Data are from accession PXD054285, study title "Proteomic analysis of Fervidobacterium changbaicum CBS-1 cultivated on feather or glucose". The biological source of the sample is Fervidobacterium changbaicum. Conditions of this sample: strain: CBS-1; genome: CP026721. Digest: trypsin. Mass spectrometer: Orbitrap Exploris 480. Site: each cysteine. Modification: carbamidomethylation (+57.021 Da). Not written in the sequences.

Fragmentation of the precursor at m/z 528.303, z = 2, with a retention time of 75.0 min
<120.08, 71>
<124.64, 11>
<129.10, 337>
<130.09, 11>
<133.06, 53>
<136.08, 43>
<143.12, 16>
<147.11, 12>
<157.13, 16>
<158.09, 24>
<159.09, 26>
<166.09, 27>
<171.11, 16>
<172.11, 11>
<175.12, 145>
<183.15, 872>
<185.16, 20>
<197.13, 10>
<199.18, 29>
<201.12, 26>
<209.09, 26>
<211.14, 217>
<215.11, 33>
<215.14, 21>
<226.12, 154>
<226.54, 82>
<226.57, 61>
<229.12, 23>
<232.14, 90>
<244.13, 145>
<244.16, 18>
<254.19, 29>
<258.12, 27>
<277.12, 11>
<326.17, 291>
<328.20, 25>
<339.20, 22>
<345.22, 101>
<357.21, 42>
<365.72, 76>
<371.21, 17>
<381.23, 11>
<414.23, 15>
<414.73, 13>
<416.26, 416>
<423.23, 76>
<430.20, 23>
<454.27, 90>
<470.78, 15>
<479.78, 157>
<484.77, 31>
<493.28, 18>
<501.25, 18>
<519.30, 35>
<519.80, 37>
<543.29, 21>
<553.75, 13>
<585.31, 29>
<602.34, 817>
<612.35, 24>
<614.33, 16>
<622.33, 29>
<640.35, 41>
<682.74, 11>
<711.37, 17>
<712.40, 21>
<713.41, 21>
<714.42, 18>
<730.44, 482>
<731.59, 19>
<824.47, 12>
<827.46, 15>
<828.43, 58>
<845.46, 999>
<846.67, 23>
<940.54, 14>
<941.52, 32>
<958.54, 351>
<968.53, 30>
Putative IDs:
1. PLDKWALGR (99%)
Calculated mass: 1054.5924 Da
Matched intensity: 82%
Cleavages seen: 8 of 8
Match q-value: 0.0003
Neutral mass: 1054.591 Da
Termini: one end was not made by the enzyme
Residues the ladder does not order: none
Fragment ions: 175.12 y1+ | 232.14 y2+ | 345.22 y3+ | 416.26 y4+ | 602.34 y5+ | 730.44 y6+ | 365.72 y6++ | 845.46 y7+ | 423.23 y7++ | 958.54 y8+ | 479.78 y8++ | 211.14 b2+ | 326.17 b3+ | 454.27 b4+ | 640.35 b5+ | 824.47 b7+ | 158.09 y1-NH3+ | 215.11 y2-NH3+ | 328.20 y3-NH3+ | 585.31 y5-NH3+ | 713.41 y6-NH3+ | 827.46 y7-H2O+ | 828.43 y7-NH3+ | 414.23 y7-H2O++ | 940.54 y8-H2O+ | 941.52 y8-NH3+ | 470.78 y8-H2O++ | 622.33 b5-H2O+ | 183.15 a2+ | 612.35 a5+ | 519.30 precursor-H2O++ | 143.12 internal LG-CO | 171.11 internal LG | 201.12 internal LD-CO | 229.12 internal LD | 244.13 internal DK | 258.12 internal WA | 357.21 internal LDK | 371.21 internal WAL | 430.20 internal DKW | 501.25 internal DKWA | 543.29 internal LDKW | 159.09 immonium W | 519.80 precursor-H2O++ isotope